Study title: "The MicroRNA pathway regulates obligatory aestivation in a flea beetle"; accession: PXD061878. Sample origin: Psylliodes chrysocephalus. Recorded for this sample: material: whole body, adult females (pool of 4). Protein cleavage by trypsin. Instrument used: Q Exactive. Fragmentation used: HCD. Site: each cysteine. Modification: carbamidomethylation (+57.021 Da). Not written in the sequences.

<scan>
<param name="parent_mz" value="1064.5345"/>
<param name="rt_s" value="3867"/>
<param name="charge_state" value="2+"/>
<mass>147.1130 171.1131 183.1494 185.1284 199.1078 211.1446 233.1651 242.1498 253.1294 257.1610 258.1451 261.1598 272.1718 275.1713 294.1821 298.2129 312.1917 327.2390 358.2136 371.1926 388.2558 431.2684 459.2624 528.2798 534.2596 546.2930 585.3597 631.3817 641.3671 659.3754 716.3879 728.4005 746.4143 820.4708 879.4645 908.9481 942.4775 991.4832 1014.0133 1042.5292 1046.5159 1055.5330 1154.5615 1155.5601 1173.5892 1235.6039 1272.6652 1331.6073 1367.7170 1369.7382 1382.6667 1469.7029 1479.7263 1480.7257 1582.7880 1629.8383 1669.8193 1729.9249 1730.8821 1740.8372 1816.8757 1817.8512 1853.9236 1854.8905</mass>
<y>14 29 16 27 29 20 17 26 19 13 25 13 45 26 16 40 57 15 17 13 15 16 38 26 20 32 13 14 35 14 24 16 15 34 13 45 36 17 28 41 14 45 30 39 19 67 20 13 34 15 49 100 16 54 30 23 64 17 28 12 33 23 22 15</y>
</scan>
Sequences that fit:
#1 TPIFSLSFGDGADREFLQK, probability 99%
Chemical formula: C97H146N24O30
Theoretical neutral mass: 2127.0637 Da
Error: -4.3 ppm
Share of listed intensity explained: 62%
Taxon: Psylliodes chrysocephalus
Order taken from the database: G9-D13, R14-F16
Ion assignments: 147.1130 -> y1, 171.1131 -> a2, 183.1494 -> int. PI-CO, 199.1078 -> b2, 211.1446 -> int. PI, 233.1651 -> int. IF-CO, 242.1498 -> int. LQ, 257.1610 -> y2-H2O, 258.1451 -> y2-NH3, 261.1598 -> int. IF, 275.1713 -> y2, 294.1821 -> b3-H2O, 312.1917 -> b3, 358.2136 -> int. PIF, 388.2558 -> y3, 431.2684 -> a4, 459.2624 -> b4, 528.2798 -> b5-H2O, 546.2930 -> b5, 631.3817 -> a6, 641.3671 -> b6-H2O, 659.3754 -> b6, 728.4005 -> b7-H2O, 746.4143 -> b7, 820.4708 -> y6, 908.9481 -> y16++, 991.4832 -> b18++, 1014.0133 -> y18++, 1055.5330 -> precursor-H2O++, 1235.6039 -> y11, 1382.6667 -> y12, 1469.7029 -> y13, 1582.7880 -> y14, 1669.8193 -> y15, 1740.8372 -> b16, 1816.8757 -> y16, 1853.9236 -> b17